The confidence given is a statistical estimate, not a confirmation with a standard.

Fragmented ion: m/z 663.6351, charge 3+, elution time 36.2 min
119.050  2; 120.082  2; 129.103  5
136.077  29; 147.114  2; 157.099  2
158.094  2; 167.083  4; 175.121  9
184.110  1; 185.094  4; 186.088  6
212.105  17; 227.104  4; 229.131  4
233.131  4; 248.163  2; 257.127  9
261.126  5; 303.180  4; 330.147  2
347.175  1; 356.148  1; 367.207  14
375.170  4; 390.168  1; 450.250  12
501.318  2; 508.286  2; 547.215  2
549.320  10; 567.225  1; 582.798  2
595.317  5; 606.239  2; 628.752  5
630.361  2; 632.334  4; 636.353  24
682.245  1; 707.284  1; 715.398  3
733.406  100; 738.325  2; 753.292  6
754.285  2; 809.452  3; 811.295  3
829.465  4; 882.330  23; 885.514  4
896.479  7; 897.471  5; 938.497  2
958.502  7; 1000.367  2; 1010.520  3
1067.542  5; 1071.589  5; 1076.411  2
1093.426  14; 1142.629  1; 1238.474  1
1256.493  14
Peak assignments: 120.082 imm. F, 136.077 imm. Y, 157.099 int PS-CO, 158.094 a3, 167.083 int PS-H2O, 175.121 y1, 184.110 int PN-CO, 185.094 int PS, 186.088 b3, 212.105 int PN, 227.104 int EP, 233.131 int YP-CO, 261.126 int YP, 303.180 y2, 356.148 int EEP, 367.207 y6++, 375.170 int PNY, 450.250 y3, 547.215 b11++, 549.320 y4, 567.225 b6, 606.239 b7-H2O, 628.752 b12++, 636.353 y5, 715.398 y6-H2O, 733.406 y6, 753.292 b8, 882.330 b9, 896.479 y7, 1010.520 y8, 1076.411 b11-NH3, 1093.426 b11, 1238.474 b12-H2O, 1256.493 b12
Top hit: AGGEDHGEEPNYPSVFQR
Probability: 99%
Modifications: none; Chemical formula: C85H121N25O31; Precursor error: +8.8 ppm; Protein's organism: Homo sapiens; Measured neutral mass: 1987.883 Da; Order taken from the database: A1-G3, E4-H6, G7-E8

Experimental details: Species sampled: Homo sapiens. The data were collected using HCD fragmentation.